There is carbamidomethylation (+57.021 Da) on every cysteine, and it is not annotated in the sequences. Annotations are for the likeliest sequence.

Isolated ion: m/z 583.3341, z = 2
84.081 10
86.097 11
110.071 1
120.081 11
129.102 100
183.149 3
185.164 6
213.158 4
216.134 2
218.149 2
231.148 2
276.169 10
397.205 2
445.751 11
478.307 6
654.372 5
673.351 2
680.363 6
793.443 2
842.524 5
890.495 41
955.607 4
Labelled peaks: 218.149 is y2 +AK; 680.363 is y6; 793.443 is y7 +L; 890.495 is y8 +P; 445.751 is y8 2+; 276.169 is b2 +FK; 129.102 is y1-H2O; 397.205 is PLGE internal; 673.351 is PLGEYL internal; 84.081 is Imm-K-NH3; 86.097 is Imm-L/I; 120.081 is Imm-F
Candidate sequences:
  FKPLGEYLAK	90%
Precursor error: -0.6 ppm
Share of listed intensity explained: 85%
Bond coverage: 4 of 9
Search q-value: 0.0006
Observed mass: 1164.654 Da

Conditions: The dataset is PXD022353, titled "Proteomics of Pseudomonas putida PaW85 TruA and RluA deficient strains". The sample was taken from Pseudomonas putida KT2440. Sample conditions: strain: PaW85 (KT2440 isogenic); material: whole cells; genotype: rluA deletion; medium: M9 glucose + casamino acids; time: mid-log phase. For digestion, trypsin was used. Analysis was carried out on LTQ Orbitrap XL.